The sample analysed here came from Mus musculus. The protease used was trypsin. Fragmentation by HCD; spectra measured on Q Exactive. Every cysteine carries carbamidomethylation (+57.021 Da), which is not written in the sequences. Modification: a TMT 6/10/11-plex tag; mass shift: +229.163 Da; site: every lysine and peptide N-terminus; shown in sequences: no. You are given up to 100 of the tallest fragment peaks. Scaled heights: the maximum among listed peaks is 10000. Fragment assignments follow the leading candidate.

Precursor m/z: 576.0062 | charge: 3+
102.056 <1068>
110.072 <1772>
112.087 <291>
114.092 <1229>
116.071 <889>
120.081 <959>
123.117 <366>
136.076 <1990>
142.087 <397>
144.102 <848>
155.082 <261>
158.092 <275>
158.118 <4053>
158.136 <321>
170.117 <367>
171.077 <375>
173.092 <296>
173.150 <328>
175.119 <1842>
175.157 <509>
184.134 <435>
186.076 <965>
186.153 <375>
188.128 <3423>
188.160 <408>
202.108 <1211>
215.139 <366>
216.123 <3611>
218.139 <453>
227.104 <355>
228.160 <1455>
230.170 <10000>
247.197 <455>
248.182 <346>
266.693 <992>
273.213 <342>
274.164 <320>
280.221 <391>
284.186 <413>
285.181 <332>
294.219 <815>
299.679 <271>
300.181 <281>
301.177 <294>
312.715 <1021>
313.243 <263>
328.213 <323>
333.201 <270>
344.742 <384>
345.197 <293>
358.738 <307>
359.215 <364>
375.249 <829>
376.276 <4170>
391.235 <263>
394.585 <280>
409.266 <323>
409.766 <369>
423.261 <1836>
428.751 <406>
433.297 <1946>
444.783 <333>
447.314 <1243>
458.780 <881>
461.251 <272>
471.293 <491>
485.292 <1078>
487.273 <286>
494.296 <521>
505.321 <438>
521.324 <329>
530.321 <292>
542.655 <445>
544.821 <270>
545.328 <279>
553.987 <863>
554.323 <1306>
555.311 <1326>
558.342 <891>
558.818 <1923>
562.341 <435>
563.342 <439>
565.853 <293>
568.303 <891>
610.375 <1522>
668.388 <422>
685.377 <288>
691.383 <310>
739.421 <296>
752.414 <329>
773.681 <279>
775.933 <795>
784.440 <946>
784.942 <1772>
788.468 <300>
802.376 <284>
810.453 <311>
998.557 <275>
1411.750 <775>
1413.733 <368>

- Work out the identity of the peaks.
  immonium E = 102.056; immonium Y = 136.076; intact tag = 230.170; b1++ = 294.219; b2++ = 358.738; y1+ = 376.276; b3++ = 423.261; y2+ = 447.314; b4++ = 458.780; b5-H2O++ = 485.292; b5++ = 494.296; b6++ = 558.818; y3+ = 610.375; y4+ = 739.421; y5+ = 810.453

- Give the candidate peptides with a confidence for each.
  KEEAAEYAK
Assignment confidence: 99%

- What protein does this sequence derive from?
  Small ribosomal subunit protein eS6 (Rps6, P62754), residues 203 to 211.